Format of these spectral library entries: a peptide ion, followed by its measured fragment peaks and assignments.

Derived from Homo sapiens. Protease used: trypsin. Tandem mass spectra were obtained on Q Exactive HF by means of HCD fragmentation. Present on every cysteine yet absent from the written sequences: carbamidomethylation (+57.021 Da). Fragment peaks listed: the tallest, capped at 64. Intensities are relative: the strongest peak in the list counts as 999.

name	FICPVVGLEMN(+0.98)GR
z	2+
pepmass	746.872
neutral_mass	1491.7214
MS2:
120.081[496] <immonium F>
129.102[300]
133.043[321] <immonium C(cam)>
136.075[210]
147.112[155]
155.082[192]
159.092[349]
169.133[265]
175.119[215] <y1>
185.165[106]
197.129[131]
231.098[121]
232.140[377] <y2>
233.165[416] <a2>
254.152[133]
259.094[111]
261.160[228] <b2>
262.139[87]
303.951[152]
312.156[116]
357.158[223] <int(CPV)>
383.194[129]
414.275[137]
421.192[126] <b3>
427.171[149]
517.313[106]
539.369[132]
593.344[89]
606.309[195]
608.391[94]
616.379[126]
616.798[96] <y11++>
617.374[112]
624.800[999]
625.812[93]
626.400[123]
633.866[113]
634.366[122]
719.394[145]
729.439[122]
737.857[91] <precursor-H2O++>
757.430[264]
777.353[330] <y7>
778.367[111]
816.475[126]
826.479[181]
827.516[174]
844.473[370]
848.925[155]
866.473[91]
876.426[247] <y8>
883.542[176]
884.540[213]
889.462[165]
969.553[88]
970.567[124]
1012.583[126]
1013.601[152]
1014.585[111]
1072.544[666] <y10>
1082.540[92]
1197.567[157]
1232.585[172] <y11>
1266.717[129]
Posterior probability: 98%